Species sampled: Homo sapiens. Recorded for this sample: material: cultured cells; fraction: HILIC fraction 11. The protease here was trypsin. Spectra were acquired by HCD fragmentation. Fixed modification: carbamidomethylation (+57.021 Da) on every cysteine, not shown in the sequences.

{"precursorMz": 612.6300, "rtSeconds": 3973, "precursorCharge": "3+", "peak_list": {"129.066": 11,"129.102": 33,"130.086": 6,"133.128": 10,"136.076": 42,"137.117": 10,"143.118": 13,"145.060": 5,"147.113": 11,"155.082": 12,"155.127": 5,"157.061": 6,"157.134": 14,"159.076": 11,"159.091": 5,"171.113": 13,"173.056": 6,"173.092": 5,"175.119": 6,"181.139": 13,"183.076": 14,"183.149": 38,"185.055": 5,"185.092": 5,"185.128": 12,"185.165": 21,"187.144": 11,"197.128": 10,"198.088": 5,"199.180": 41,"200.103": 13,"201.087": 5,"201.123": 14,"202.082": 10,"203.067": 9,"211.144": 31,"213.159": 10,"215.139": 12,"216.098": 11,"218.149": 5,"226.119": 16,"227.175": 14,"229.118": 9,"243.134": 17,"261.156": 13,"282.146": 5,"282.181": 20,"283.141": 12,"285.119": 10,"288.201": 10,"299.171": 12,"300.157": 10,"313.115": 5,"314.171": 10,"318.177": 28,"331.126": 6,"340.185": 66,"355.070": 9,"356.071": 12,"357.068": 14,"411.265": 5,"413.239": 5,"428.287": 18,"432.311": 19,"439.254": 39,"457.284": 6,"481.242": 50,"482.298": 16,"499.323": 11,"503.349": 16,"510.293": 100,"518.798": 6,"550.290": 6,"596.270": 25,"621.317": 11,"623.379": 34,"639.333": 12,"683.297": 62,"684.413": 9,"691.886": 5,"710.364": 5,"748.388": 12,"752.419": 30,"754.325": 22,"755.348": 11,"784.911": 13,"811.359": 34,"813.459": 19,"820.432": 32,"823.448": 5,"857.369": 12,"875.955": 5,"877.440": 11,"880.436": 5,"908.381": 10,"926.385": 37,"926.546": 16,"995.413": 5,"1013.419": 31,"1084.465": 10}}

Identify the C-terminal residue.
K (lysine).

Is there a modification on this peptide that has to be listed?
Yes, list deamidation on N10.

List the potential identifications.
PLEVAIEASN[Deamidated]GASDYGNK (confidence 99%)

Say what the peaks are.
147.113 y(1)+ | 261.156 y(2)+ | 318.177 y(3)+ | 481.242 y(4)+ | 596.270 y(5)+ | 683.297 y(6)+ | 811.359 y(8)+ | 926.385 y(9)+ | 1013.419 y(10)+ | 1084.465 y(11)+ | 211.144 b(2)+ | 340.185 b(3)+ | 439.254 b(4)+ | 510.293 b(5)+ | 623.379 b(6)+ | 752.419 b(7)+ | 823.448 b(8)+ | 129.102 y(1)-H2O+ | 130.086 y(1)-NH3+ | 908.381 y(9)-H2O+ | 995.413 y(10)-H2O+ | 183.149 a(2)+ | 482.298 a(5)+ | 129.066 internal GA | 143.118 internal VA-CO | 145.060 internal N[Deamidated]G-CO | 157.134 internal AI-CO | 159.076 internal AS | 171.113 internal VA | 173.056 internal N[Deamidated]G | 173.092 internal EA-CO | 183.076 internal EA-H2O | 185.055 internal SN[Deamidated]-H2O | 185.128 internal AI | 198.088 internal GAS-H2O | 201.087 internal EA | 201.123 internal EV-CO | 203.067 internal SN[Deamidated] | 215.139 internal LE-CO | 216.098 internal GAS | 229.118 internal EV | 243.134 internal LE | 282.146 internal EVA-H2O | 300.157 internal EVA | 314.171 internal AIE | 331.126 internal ASN[Deamidated]G | 413.239 internal LEVA | 136.076 immonium Y